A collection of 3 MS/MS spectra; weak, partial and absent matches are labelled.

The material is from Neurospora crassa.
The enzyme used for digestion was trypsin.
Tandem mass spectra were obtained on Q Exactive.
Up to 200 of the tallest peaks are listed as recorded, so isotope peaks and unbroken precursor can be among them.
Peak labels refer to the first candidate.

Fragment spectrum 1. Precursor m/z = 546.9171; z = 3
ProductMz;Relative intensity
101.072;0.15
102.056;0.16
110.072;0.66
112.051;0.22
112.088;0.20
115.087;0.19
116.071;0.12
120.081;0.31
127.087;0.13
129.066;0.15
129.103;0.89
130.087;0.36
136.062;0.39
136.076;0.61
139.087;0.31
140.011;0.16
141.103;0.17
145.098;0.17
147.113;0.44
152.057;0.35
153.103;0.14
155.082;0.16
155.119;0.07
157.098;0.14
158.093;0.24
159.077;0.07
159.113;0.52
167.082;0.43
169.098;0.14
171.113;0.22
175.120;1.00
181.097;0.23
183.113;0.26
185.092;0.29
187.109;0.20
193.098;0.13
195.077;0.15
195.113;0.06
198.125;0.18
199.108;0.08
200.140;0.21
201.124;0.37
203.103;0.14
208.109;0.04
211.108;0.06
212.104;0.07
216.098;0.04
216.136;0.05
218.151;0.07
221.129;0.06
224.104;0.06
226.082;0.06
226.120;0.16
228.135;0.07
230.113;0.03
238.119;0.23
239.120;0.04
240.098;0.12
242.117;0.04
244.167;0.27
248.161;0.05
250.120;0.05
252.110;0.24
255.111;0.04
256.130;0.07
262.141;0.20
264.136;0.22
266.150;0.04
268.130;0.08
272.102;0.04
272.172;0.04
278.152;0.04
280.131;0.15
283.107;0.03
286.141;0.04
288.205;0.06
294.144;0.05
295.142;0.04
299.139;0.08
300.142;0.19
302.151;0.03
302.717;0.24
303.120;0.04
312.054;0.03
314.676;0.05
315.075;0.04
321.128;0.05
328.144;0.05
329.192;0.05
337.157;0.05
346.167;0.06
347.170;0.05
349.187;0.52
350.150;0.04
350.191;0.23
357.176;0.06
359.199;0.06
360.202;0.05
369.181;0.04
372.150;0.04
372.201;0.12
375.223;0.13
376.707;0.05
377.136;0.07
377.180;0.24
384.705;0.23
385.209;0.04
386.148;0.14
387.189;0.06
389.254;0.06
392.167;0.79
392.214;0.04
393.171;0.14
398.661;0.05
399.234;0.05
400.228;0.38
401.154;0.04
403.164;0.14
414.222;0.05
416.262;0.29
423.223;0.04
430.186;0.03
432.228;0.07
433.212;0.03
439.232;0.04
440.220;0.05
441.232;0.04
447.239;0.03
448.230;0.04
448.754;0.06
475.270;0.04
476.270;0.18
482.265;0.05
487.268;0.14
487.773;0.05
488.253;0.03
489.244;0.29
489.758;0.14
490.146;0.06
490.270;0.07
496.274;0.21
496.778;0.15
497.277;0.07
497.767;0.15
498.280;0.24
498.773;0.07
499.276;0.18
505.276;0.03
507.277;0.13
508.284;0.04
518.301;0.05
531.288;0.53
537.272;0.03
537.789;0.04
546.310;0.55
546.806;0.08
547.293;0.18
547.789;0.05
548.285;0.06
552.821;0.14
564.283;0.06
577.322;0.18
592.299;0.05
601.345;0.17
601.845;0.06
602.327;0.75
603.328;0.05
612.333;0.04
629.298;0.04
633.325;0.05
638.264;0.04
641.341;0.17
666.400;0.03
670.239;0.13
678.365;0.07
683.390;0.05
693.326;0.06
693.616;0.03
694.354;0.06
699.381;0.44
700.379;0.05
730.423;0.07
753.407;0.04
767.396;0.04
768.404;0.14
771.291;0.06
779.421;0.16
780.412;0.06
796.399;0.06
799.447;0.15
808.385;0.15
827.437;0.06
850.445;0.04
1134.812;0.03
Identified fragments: y1+ +K 147.113, y2+ +D 262.141, y3+ +L 375.223, y4+ +T 476.270, y5+ +T 577.322, y6+ +T 678.365, y7+ +T 779.421, y8+ +A 850.445, b2+ +HN 252.110, b4+ +S[+79.9663]A 490.146, y1-H2O+ 129.103, y1-NH3+ 130.087, b3-H3PO4+ 321.128, b4-H3PO4+ 392.167, b6-H2O+ 670.239, b7-H2O+ 771.291, b7-H3PO4++ 346.167, b7-H2O++ 386.148, immonium H 110.072, b4-H3PO4+ iso1 393.171
Top hit: HNS[+79.9663]APTTATTTTLDK [highly likely]; else HNSAPT[+79.9663]TATTTTLDK [less likely]

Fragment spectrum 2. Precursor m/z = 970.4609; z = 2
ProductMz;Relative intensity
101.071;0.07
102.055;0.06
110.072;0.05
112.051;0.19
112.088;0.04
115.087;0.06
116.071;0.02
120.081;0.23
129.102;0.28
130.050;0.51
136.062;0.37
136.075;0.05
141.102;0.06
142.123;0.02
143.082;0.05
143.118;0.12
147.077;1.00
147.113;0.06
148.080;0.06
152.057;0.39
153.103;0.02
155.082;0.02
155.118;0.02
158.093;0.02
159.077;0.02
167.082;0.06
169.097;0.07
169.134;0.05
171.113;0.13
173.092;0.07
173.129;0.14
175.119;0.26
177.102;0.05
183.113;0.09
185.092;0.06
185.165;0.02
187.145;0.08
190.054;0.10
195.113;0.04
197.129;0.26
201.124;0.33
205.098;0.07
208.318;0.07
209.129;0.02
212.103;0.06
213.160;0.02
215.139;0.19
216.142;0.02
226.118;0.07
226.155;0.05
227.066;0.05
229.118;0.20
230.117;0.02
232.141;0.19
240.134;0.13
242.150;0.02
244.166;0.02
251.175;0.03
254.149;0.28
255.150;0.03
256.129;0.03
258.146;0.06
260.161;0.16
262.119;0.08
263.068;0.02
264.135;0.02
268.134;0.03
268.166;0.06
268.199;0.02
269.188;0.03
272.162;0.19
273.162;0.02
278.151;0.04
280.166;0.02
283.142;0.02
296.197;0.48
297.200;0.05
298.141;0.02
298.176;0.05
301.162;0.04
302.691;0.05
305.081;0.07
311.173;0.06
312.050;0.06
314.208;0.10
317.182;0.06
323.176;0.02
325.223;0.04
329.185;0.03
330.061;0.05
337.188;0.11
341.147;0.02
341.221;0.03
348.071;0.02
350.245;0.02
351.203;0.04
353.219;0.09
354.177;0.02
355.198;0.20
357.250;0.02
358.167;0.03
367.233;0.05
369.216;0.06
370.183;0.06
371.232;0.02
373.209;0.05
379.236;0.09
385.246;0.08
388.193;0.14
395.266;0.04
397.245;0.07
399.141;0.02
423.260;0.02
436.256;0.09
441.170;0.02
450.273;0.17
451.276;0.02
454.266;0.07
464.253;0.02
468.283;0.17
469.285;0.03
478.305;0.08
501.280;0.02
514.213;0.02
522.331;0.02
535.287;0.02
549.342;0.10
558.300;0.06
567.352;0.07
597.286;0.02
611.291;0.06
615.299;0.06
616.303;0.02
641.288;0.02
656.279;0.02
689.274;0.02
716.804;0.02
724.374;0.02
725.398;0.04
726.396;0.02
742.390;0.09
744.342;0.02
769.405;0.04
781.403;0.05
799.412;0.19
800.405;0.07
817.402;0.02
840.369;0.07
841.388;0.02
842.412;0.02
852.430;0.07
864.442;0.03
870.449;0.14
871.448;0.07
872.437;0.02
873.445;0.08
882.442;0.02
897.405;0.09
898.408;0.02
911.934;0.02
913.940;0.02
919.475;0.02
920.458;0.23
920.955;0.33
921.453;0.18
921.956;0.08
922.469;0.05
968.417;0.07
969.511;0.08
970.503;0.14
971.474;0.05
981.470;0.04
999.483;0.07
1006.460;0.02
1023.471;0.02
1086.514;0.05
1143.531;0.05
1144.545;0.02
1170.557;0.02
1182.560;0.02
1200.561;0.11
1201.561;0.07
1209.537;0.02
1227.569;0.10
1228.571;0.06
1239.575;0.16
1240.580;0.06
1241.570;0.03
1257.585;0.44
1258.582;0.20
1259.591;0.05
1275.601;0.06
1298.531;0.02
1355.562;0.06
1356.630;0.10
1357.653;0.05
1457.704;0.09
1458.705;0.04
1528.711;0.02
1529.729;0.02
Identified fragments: y1+ +R 175.119, y2+ +G 232.141, y3+ +S[+79.9663] 399.141, y6+ +GLS 656.279, y8+ +PS 840.369, y10+ +AG 968.417, y14+ 1298.531, y15+ +G 1355.562, b2+ +LT 215.139, b3+ +V 314.208, b4+ +A 385.246, y1-NH3+ 158.093, y3-H3PO4+ 301.162, y4-H3PO4+ 388.193, y5-H3PO4+ 501.280, y6-H3PO4+ 558.300, y8-H3PO4+ 742.390, y9-H3PO4+ 799.412, y10-H3PO4+ 870.449, y11-H3PO4+ 999.483, y12-H3PO4+ 1086.514, y13-H3PO4+ 1143.531, y14-H3PO4+ 1200.561, y15-H3PO4+ 1257.585, y17-H3PO4+ 1457.704, b2-H2O+ 197.129, b3-H2O+ 296.197, b4-H2O+ 367.233, b5-H2O+ 468.283, b6-H2O+ 567.352, a2+ 187.145, a4+ 357.250, internal AGP 226.118, internal TVG-H2O 240.134, internal TVA-H2O 254.149, internal TVG 258.146, internal TVA 272.162, internal ATVG 329.185, internal PSGL 355.198, internal VATV 371.232, internal TVAT 373.209, immonium E 102.055, immonium R-NH3 112.088, b2+ iso1 216.142, internal TVA-H2O iso1 255.150, b3-H2O+ iso1 297.200, b5-H2O+ iso1 469.285, y10-H3PO4+ iso1 871.448, y14-H3PO4+ iso1 1201.561, y15-H3PO4+ iso1 1258.582, y15-H3PO4+ iso2 1259.591, y17-H3PO4+ iso1 1458.705
Top hit: LTVATVGGGSEAGPSGLSS[+79.9663]GR [more likely than not]; else LTVATVGGGSEAGPSGLS[+79.9663]SGR [less likely]

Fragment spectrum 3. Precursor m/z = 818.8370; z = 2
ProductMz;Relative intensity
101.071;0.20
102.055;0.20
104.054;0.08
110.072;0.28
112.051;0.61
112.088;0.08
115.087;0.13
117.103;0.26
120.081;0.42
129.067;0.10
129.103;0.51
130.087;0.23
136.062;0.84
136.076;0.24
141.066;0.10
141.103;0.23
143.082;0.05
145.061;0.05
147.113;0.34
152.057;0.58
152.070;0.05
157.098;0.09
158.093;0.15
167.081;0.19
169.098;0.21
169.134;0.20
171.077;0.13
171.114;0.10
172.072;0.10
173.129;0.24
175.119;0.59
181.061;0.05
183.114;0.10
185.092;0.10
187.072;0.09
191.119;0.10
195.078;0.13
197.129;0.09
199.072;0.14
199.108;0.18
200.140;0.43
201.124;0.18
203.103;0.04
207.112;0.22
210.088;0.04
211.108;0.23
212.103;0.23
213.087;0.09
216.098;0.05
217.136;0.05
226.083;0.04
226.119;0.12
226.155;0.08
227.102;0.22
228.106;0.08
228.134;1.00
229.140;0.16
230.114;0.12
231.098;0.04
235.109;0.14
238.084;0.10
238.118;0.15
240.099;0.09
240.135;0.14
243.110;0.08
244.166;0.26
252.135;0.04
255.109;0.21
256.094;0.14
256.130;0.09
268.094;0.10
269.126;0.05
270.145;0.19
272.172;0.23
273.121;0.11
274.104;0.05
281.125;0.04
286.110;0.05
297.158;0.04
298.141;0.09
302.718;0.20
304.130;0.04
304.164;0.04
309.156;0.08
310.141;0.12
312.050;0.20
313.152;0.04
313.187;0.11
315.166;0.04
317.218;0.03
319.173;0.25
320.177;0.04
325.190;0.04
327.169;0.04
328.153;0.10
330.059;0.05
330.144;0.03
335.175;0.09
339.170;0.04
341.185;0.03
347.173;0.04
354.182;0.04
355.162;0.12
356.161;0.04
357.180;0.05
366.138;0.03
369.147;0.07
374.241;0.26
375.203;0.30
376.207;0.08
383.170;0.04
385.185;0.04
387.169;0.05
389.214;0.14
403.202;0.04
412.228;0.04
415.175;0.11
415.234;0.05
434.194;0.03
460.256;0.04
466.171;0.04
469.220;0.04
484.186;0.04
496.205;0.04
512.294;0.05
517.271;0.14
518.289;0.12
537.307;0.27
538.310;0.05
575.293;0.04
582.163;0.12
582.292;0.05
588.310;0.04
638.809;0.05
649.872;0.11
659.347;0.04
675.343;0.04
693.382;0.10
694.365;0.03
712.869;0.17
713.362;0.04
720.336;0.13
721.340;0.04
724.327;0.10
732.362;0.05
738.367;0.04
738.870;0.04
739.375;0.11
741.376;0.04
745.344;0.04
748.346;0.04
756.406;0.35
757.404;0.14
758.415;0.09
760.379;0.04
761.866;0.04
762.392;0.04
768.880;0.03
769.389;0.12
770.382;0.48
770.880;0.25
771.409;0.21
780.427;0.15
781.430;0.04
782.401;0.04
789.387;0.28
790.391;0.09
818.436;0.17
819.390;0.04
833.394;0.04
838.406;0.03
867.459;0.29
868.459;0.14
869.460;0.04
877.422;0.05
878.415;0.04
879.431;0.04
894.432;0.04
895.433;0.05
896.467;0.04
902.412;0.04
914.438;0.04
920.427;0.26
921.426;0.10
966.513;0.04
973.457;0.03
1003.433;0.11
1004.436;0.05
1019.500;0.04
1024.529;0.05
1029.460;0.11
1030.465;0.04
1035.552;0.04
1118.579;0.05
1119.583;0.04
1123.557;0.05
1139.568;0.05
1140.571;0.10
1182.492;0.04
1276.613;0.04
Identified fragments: y1+ +K 147.113, y4+ +GNA 389.214, y5+ +A 460.256, y6+ +G 517.271, y7+ +A 588.310, y8+ +S 675.343, y9+ +G 732.362, y10+ +G 789.387, y11+ +M 920.427, y12+ +V 1019.500, y1-H2O+ 129.103, y1-NH3+ 130.087, y2-H2O+ 200.140, y2-NH3+ 201.124, y3-NH3+ 315.166, y11-H2O+ 902.412, b2-H2O+ 199.072, a1+ 102.055, immonium M 104.054, immonium F 120.081, y10+ iso1 790.391, y11+ iso1 921.426
Top hit: ESSFS[+79.9663]VMGGSAGAGNAK [about even]; else ESS[+79.9663]FSVMGGSAGAGNAK [less likely]; else ES[+79.9663]SFSVMGGSAGAGNAK [less likely]